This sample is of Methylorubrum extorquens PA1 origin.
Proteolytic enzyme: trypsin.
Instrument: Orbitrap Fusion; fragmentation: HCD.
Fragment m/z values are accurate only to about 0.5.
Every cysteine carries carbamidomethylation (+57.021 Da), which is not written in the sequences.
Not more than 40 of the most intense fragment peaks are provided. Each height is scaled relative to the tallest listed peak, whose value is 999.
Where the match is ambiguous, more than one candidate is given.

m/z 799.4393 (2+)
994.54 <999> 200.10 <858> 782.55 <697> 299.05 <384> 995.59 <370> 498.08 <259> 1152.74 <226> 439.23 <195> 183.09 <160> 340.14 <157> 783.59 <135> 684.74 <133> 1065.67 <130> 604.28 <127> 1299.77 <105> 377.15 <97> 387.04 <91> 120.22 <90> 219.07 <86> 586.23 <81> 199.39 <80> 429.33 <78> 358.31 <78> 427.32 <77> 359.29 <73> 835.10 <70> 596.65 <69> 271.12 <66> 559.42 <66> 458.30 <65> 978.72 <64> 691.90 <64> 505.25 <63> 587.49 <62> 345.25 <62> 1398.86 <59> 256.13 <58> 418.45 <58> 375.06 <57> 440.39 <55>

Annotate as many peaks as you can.
994.54 → y9
200.10 → b2
782.55 → y7
299.05 → b3
995.59 → y9 13C
498.08 → y9²⁺
1152.74 → y11
183.09 → b2-NH3
783.59 → y7 13C
1065.67 → y10
604.28 → b6
1299.77 → y12
120.22 → Imm-F
586.23 → b6-H2O
429.33 → b4-NH3
458.30 → y4
505.25 → a5
587.49 → b6-NH3
345.25 → y3
1398.86 → y13

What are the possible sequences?
1. AQVFSAPDPLNLGLR (0.99)

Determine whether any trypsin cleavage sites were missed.
The peptide contains none.